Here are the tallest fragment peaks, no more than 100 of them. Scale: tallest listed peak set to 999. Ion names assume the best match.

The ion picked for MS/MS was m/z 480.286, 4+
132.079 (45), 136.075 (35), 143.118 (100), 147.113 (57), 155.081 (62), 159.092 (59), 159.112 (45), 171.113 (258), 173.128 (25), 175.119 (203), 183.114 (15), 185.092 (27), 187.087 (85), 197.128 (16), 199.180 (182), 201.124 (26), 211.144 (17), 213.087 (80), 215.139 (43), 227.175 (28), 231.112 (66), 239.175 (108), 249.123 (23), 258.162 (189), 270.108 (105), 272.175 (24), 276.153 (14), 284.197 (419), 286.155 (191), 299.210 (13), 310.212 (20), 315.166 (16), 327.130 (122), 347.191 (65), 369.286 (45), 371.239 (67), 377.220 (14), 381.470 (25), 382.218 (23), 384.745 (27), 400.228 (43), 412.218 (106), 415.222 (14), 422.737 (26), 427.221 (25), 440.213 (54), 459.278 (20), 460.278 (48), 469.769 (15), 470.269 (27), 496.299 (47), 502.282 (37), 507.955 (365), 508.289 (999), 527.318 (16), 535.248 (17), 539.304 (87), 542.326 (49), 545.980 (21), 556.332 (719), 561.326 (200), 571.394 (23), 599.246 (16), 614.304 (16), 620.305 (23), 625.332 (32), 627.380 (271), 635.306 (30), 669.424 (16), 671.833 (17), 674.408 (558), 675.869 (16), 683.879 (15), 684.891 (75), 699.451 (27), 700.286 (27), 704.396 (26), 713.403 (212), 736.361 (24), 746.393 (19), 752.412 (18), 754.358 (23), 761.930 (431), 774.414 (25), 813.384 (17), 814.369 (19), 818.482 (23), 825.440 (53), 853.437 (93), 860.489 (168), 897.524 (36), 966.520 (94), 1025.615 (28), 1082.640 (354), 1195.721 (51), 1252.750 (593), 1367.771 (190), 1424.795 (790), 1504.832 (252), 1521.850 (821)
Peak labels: 175.119 y1 | 459.278 y4 | 556.332 y5 | 384.745 y7++ | 897.524 y8 | 1025.615 y9 | 1082.640 y10 | 1195.721 y11 | 1252.750 y12 | 1367.771 y13 | 1424.795 y14 | 1521.850 y15 | 507.955 y15+++ | 171.113 b2 | 284.197 b3 | 539.304 y5-NH3 | 1504.832 y15-NH3 | 818.482 b9-H2O | 143.118 a2 | 155.081 internal PG | 199.180 internal LI-CO | 211.144 internal IP | 227.175 internal LI | 270.108 internal PGD | 299.210 internal IGK | 310.212 internal VIP | 315.166 internal GKE | 327.130 internal PGDG | 382.218 internal PAGR | 440.213 internal PGDGI
First choice: IGLIPGDGIGKEVIPAGRR [firm]
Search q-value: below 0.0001 | Protein: homoisocitrate dehydrogenase (SMACR_00496, A0A8S9A0K1) | Organism: Sordaria macrospora | Order not shown by the fragments: I1-G2, V13-I14, A16-R18

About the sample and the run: The analysed material came from Sordaria macrospora. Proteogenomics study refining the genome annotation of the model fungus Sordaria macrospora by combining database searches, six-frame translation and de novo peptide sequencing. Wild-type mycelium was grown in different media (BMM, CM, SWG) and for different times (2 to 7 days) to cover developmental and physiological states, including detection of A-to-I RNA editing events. Recorded for this sample: strain: R19027 (wild type); genotype: wild type; genome: PRJNA391581; material: mycelium; time: 7 days; medium: BMM liquid medium; method: trypsin digestion, pH 8. Protein cleavage by trypsin.